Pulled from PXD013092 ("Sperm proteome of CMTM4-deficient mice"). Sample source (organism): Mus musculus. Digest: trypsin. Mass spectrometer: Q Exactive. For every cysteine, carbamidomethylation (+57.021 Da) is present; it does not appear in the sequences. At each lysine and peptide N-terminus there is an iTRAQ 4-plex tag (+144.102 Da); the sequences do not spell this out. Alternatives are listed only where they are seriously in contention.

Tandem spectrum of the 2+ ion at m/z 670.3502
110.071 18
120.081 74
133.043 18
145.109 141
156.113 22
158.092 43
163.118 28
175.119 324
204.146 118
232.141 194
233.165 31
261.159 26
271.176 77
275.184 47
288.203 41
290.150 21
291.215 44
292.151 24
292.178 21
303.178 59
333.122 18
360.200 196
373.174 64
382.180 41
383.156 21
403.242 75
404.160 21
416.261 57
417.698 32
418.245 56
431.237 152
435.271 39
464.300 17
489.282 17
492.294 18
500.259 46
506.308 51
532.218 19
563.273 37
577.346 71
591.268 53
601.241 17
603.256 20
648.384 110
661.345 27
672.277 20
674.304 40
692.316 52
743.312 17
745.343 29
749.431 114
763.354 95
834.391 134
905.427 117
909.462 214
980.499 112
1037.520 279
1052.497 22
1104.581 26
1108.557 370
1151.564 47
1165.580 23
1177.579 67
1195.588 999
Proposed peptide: SAGACTAAAFLR, 99%
Chemical formula: C54[13C]3H94N17[15N]O17S
Mass error: +1.7 ppm
Matched intensity: 69%
From protein: Cytosol aminopeptidase (Lap3, Q9CPY7)
Species: Mus musculus
Precursor neutral mass: 1338.686 Da
Order not shown by the fragments: none
Ions assigned: 120.081 immonium F | 133.043 immonium C(cam) | 145.109 cleaved tag | 158.092 y1-NH3+ | 175.119 y1+ | 204.146 a1+ | 232.141 b1+ | 233.165 internal-FL-CO | 261.159 internal-FL | 271.176 y2-NH3+ | 275.184 a2+ | 288.203 y2+ | 290.150 internal-AAF | 303.178 b2+ | 333.122 internal-ACT | 360.200 b3+ | 403.242 a4+ | 404.160 internal-ACTA | 418.245 y3-NH3+ | 431.237 b4+ | 435.271 y3+ | 489.282 y4-NH3+ | 506.308 y4+ | 563.273 a5+ | 577.346 y5+ | 591.268 b5+ | 648.384 y6+ | 661.345 precursor-H2O++ | 674.304 b6-H2O+ | 692.316 b6+ | 745.343 b7-H2O+ | 749.431 y7+ | 763.354 b7+ | 834.391 b8+ | 905.427 b9+ | 909.462 y8+ | 980.499 y9+ | 1037.520 y10+ | 1052.497 b10+ | 1108.557 y11+ | 1165.580 b11+